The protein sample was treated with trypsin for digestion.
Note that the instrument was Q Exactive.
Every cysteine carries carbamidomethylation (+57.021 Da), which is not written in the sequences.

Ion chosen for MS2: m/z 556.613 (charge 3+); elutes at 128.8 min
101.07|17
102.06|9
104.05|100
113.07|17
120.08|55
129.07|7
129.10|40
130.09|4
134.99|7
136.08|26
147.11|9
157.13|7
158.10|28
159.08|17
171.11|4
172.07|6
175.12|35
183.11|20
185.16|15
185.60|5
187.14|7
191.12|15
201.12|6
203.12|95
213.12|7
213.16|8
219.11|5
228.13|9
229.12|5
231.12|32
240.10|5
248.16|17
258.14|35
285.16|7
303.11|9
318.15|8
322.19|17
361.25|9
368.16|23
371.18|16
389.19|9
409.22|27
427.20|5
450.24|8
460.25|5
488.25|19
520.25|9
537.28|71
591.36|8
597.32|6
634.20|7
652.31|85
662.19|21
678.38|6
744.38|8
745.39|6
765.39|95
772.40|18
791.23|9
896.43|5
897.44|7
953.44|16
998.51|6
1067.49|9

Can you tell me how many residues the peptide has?
Number of residues: 15.

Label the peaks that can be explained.
y(1) (175.12), y(2) (322.19), y(3) (409.22), y(4) (537.28), y(5) (652.31), y(6) (765.39), y(7) (896.43), y(9) (1067.49), b(2) (231.12), b(3) (318.15), b(4) (389.19), b(5) (488.25), b(8) (772.40), y(4)-17 (520.25), b(4)-18 (371.18), b(10)-18 (998.51), a(2) (203.12), int(SA) (159.08), int(AV) (171.11), int(NG) (172.07), int(VL-28) (185.16), int(LD-28) (201.12), int(VL) (213.16), int(LN) (228.13), int(LD) (229.12), int(VSA) (258.14), int(LNG) (285.16), int(NGM) (303.11), immonium Q (101.07), immonium M (104.05), immonium F (120.08)

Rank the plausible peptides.
1) MVSAVLNGMLDQSFR	99%

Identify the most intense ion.
m/z 104.05: immonium M, the immonium ion of methionine.

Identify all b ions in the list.
b2, b3, b4, b5 and b8.

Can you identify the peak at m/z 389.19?
m/z 389.19 is due to b(4), that is, the first 4 residues (MVSA), charge 1+.

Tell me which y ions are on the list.
y1, y2, y3, y4, y5, y6, y7 and y9.